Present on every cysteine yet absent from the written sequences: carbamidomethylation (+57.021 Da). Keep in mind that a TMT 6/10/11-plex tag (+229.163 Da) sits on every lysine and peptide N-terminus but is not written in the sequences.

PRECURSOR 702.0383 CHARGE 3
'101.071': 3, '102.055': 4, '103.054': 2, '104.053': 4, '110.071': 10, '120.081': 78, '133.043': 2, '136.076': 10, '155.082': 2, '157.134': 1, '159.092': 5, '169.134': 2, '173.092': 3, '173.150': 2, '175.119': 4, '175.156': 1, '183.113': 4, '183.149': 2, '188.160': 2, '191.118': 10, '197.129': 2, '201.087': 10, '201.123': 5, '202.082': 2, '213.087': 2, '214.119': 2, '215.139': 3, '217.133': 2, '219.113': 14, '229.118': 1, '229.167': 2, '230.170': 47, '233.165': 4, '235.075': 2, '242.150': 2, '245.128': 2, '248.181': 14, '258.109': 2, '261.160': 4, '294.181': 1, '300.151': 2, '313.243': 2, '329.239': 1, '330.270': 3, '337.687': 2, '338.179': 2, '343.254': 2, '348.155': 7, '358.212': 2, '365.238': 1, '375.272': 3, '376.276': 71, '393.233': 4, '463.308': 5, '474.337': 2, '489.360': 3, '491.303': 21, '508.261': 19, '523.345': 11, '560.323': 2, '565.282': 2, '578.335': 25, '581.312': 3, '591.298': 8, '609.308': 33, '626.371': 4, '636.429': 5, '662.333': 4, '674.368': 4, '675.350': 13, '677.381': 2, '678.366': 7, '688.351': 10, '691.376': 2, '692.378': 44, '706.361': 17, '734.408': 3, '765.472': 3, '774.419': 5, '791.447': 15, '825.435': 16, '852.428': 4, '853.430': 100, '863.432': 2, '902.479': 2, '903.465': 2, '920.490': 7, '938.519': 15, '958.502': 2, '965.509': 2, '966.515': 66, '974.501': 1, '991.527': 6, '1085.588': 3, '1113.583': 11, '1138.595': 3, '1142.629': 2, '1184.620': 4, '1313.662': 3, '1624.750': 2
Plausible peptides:
1) YDTPFIFAEVNSDK (0.99)
Mods: only the fixed ones; Calculated mass: 2103.0930 Da; Precursor mass error: +0.0 ppm; Share of listed intensity explained: 84%; Cleavages seen: 13 of 13; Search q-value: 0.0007; Neutral mass: 2103.093 Da; Order not shown by the fragments: none
Identified fragments: 376.28 (y1), 491.30 (y2), 578.34 (y3), 692.38 (y4), 791.45 (y5), 920.49 (y6), 991.53 (y7), 1138.60 (y8), 393.23 (b1), 508.26 (b2), 609.31 (b3), 706.36 (b4), 853.43 (b5), 966.52 (b6), 1113.58 (b7), 1184.62 (b8), 1313.66 (b9), 560.32 (y3-18), 674.37 (y4-18), 675.35 (y4-17), 337.69 (y4-18^2+), 338.18 (y4-17^2+), 774.42 (y5-17), 902.48 (y6-18), 903.47 (y6-17), 974.50 (y7-17), 591.30 (b3-18), 688.35 (b4-18), 365.24 (a1), 581.31 (a3), 678.37 (a4), 825.44 (a5), 938.52 (a6), 1085.59 (a7), 173.09 (AE-28 internal), 191.12 (FA-28 internal), 201.09 (AE internal), 201.12 (EV-28 internal), 202.08 (NS internal), 214.12 (VN internal), 217.13 (PF-28 internal), 219.11 (FA internal), 229.12 (EV internal), 233.17 (FI-28 internal), 245.13 (PF internal), 261.16 (FI internal), 348.16 (FAE internal), 358.21 (PFI internal), 102.06 (E immonium), 120.08 (F immonium), 136.08 (Y immonium), 230.17 (cleaved tag)

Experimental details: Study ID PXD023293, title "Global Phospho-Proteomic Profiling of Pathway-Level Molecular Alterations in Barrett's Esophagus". Sample source (organism): Homo sapiens. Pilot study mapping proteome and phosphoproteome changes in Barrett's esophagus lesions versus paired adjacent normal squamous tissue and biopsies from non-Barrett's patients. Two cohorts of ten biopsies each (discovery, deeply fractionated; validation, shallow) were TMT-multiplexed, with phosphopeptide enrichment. Conditions of this sample: material: esophageal biopsy; multiplexed: Barrett's esophagus, paired adjacent normal and non-Barrett's control biopsies. Protein cleavage by trypsin. Spectra from Q Exactive HF-X. Note that fragments of known charge are reported as if singly charged.